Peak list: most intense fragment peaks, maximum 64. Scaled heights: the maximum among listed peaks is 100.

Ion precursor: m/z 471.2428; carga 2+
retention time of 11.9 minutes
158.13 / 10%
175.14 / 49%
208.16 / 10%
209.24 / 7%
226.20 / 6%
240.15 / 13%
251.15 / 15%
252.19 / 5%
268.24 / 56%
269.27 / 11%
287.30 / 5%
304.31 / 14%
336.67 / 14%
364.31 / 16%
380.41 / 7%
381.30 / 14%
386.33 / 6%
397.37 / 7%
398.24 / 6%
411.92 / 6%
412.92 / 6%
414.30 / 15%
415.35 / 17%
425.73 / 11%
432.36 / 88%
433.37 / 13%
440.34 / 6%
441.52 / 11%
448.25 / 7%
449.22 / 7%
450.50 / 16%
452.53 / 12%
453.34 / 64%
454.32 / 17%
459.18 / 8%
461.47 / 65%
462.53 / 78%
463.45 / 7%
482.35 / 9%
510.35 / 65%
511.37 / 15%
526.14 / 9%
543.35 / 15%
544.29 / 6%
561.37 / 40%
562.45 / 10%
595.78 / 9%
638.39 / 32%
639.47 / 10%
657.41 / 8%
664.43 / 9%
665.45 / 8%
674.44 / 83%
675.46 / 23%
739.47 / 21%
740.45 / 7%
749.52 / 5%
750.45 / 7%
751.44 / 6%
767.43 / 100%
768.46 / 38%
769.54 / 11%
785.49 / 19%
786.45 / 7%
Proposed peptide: (-17.03)-QRLEQER, probability 99%
PTMs: cyclisation to pyroglutamate on the N-terminus | Calculated mass: 940.4726 Da | Mass error: -1.7 ppm | Cleavages seen: 5 of 6 | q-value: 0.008 | Neutral mass: 940.471 Da
Ions assigned: 158.13 [y1-NH3], 175.14 [y1], 240.15 [a2], 251.15 [b2-NH3], 268.24 [b2], 287.30 [y2-NH3], 304.31 [y2], 364.31 [b3-NH3], 381.30 [b3], 414.30 [y3-H2O], 432.36 [y3], 433.37 [y3+i], 462.53 [p-H2O^2], 482.35 [a4], 510.35 [b4], 511.37 [b4+i], 543.35 [y4-H2O], 561.37 [y4], 562.45 [y4+i], 638.39 [b5], 639.47 [b5+i], 657.41 [y5-NH3], 674.44 [y5], 675.46 [y5+i], 739.47 [a6], 749.52 [b6-H2O], 750.45 [b6-NH3], 767.43 [b6], 768.46 [b6+i]

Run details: Sample origin: Magallana gigas. Sample details: material: gill mitochondria. The sample was digested using trypsin. Spectra were acquired by CID fragmentation. Low-resolution MS/MS; allow 0.5 m/z on fragment masses.